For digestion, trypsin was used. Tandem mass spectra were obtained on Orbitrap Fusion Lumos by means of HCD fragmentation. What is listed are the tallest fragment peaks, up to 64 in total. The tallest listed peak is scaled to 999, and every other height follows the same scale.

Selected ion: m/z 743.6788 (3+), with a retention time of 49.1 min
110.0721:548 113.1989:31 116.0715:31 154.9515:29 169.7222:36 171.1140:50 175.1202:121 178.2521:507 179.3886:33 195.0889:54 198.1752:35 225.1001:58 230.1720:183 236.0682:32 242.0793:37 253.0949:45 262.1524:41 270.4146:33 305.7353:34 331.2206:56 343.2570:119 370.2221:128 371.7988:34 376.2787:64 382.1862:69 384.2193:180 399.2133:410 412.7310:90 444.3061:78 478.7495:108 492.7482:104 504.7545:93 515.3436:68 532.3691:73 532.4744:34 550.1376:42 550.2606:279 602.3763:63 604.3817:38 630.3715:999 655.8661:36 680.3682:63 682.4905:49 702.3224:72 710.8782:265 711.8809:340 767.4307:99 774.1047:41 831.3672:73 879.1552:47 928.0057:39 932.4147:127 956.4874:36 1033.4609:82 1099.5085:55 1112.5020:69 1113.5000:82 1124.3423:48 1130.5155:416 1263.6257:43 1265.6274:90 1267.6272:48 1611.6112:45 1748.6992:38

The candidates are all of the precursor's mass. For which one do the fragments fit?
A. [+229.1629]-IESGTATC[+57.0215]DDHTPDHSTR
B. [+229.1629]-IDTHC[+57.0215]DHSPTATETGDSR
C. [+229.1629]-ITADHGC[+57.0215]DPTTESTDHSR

It's C: [+229.1629]-ITADHGC[+57.0215]DPTTESTDHSR. Count the b and y ions that match: 2 for A, 3 for B and 18 for C.

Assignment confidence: near certain, 99%
Assignments: 175.1202 y1, 262.1524 y2, 399.2133 y3, 702.3224 y6, 831.3672 y7, 932.4147 y8, 1033.4609 y9, 1130.5155 y10, 343.2570 b1, 444.3061 b2, 515.3436 b3, 630.3715 b4, 767.4307 b5, 384.2193 b5^2, 412.7310 b6^2, 492.7482 b7^2, 1099.5085 b8, 550.2606 b8^2, 382.1862 y3-NH3, 1112.5020 y10-H2O, 1113.5000 y10-NH3, 602.3763 a4, 195.0889 int HG, 225.1001 int HS, 253.0949 int DH, 110.0721 imm H, 230.1720 tag ion